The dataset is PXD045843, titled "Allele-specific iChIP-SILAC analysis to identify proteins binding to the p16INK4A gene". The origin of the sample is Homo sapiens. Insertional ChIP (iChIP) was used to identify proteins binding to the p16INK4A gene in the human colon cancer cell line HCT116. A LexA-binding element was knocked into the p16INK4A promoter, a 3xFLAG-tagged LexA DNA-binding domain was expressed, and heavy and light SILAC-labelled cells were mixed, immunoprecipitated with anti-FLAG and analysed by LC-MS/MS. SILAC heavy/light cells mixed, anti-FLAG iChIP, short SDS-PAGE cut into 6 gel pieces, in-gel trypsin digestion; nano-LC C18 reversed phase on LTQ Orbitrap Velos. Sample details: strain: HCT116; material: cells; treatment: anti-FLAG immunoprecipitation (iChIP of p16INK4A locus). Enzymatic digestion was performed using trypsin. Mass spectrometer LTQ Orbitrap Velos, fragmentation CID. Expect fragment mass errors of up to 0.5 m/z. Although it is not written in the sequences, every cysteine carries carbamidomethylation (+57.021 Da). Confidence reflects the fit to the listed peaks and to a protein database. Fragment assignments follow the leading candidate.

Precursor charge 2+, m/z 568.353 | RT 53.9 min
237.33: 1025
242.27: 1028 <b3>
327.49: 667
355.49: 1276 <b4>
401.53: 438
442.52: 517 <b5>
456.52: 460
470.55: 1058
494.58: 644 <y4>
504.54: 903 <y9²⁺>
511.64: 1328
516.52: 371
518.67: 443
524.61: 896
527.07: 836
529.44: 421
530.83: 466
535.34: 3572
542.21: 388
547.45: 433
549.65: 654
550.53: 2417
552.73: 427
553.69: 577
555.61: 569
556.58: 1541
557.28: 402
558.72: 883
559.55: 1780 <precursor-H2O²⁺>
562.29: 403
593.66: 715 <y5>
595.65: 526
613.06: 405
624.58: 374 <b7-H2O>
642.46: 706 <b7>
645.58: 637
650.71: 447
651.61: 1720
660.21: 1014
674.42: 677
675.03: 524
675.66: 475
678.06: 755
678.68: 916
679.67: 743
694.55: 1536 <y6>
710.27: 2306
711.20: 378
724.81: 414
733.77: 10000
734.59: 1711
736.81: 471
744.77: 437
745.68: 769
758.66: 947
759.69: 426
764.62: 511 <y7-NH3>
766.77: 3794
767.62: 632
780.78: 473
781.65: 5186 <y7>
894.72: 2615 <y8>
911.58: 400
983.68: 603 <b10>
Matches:
1) AGIISTVEVLK[Label:13C(6)] (confident)
Modifications: a heavy SILAC label on K11
Formula: C45[13C]6H92N12O16
Calculated mass: 1134.6956 Da
Bond coverage: 7 of 10
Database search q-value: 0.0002
Protein's organism: Homo sapiens
Order not shown by the fragments: A1-G2, E8-L10